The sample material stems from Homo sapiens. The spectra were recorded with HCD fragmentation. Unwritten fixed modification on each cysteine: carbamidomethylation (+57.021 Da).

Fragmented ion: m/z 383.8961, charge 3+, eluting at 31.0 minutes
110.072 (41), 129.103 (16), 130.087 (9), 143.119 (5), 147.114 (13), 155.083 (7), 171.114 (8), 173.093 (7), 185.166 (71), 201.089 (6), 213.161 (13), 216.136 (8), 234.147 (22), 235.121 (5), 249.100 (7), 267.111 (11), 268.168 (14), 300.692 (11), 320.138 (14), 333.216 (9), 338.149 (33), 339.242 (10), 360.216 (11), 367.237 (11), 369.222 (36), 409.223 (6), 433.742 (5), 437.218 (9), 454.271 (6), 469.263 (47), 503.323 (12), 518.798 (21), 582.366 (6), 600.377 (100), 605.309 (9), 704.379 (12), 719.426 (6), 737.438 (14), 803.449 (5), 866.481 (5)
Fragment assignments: 110.072 -> Imm-H, 129.103 -> y1-18, 130.087 -> y1-17, 143.119 -> internal VA-28, 147.114 -> y1, 155.083 -> internal PG, 171.114 -> internal VA, 173.093 -> internal AE-28, 185.166 -> a2, 201.089 -> internal AE, 213.161 -> b2, 216.136 -> y2-18, 234.147 -> y2, 235.121 -> internal HP, 249.100 -> internal EH-18, 267.111 -> internal EH, 268.168 -> internal PGL, 300.692 -> y6^2+, 320.138 -> internal AEH-18, 333.216 -> y3, 338.149 -> internal AEH, 360.216 -> y7-18^2+, 367.237 -> internal PGLV, 369.222 -> y7^2+, 433.742 -> y8^2+, 437.218 -> internal VAEH, 454.271 -> internal PGLVS, 469.263 -> y9^2+, 503.323 -> y5, 518.798 -> y10^2+, 582.366 -> y6-18, 600.377 -> y6, 704.379 -> b7, 719.426 -> y7-18, 737.438 -> y7, 866.481 -> y8
Best match: LVAEHPGLVSK (confidence 0.99)
Mods: none | Elemental formula: C52H88N14O15 | Matched intensity: 95% | Backbone bonds with an ion: 10 of 10 | Organism: Homo sapiens | Measured neutral mass: 1148.666 Da | Order not fixed by the main ion series: none